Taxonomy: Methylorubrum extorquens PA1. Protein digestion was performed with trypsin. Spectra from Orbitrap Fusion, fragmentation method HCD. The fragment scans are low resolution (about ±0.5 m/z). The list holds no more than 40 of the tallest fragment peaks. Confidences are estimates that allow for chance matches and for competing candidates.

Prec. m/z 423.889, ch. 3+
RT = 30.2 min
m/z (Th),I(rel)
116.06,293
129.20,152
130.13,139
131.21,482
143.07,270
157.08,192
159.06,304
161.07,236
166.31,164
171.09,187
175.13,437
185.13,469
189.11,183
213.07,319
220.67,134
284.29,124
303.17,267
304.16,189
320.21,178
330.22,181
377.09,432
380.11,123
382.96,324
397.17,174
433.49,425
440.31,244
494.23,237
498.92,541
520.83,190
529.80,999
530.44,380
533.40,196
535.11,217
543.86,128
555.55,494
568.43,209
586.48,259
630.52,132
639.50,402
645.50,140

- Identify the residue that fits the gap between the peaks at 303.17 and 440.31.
  Between the peaks lies a gap of 137.14, matching histidine (H), for which the residue mass is 137.06.

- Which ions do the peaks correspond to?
  y1 175.13, y3 303.17, y4 440.31, y4++ 220.67, y5 568.43, y6 639.50, y6++ 320.21, y7++ 377.09, y8++ 433.49, b2 189.11, y1-H2O 157.08, b2-H2O 171.09, a2 161.07

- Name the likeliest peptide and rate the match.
  STTDLLAQHAGR [99%]

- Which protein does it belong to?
  1-deoxy-D-xylulose 5-phosphate reductoisomerase (dxr, A0A2N9ASX5), residues 17 to 28; number of other genes with the same peptide: 1.

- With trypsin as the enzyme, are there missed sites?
  Zero.

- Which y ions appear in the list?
  y1, y3, y4, y5, y6, y7 and y8.